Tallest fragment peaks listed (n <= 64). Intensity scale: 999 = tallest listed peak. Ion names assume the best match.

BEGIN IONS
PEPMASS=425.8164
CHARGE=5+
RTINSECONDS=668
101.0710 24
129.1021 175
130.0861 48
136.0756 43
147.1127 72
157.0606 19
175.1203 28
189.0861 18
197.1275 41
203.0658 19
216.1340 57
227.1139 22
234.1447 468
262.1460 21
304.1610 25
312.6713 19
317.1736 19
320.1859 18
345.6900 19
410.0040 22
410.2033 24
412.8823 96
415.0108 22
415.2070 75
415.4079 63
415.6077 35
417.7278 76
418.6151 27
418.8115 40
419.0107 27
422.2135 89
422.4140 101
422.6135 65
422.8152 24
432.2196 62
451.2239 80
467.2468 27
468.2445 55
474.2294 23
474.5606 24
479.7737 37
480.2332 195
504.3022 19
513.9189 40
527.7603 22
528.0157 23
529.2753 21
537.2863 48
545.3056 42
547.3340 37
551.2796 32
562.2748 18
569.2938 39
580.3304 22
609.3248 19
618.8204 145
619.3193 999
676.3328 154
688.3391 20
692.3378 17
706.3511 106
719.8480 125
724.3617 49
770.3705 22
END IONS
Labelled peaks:
y1+ +R: 175.1203
y2+ +E: 304.1610
y3+ +Q: 432.2196
y4+ +L: 545.3056
y7++ +REK: 479.7737
y7+++: 320.1859
y8++ +D: 537.2863
y9++ +Y: 618.8204
y9+++: 412.8823
y10++ +D: 676.3328
y10+++: 451.2239
y11++ +S: 719.8480
y11+++: 480.2332
y12++ +T: 770.3705
y12+++: 513.9189
b4-NH3+: 468.2445
b5-NH3+: 569.2938
a1+: 101.0710
precursor-H2O^5: 422.2135
precursor-NH3^5: 422.4140
DREK internal: 529.2753
imm Y: 136.0756
precursor-NH3^5 isotope: 422.6135
precursor-NH3^5 2nd isotope: 422.8152
Interpretation: QIKDTTSDYDREKLQER
Conf.: 99%
Alternative assignments: none
Mods: none; Matched intensity: 35%; Cleavages seen: 10 of 16; From protein: Chaperonin GroEL (groEL, B2UKV8)

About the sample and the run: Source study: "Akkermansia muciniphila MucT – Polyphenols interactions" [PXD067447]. Species: Akkermansia muciniphila ATCC BAA-835. Experimental condition: strain: MucT (ATCC BAA-835); material: cells; medium: basal medium; treatment: vehicle control; time: 21 h. Cleaved with trypsin. Run on Orbitrap Exploris 480, fragmented with HCD.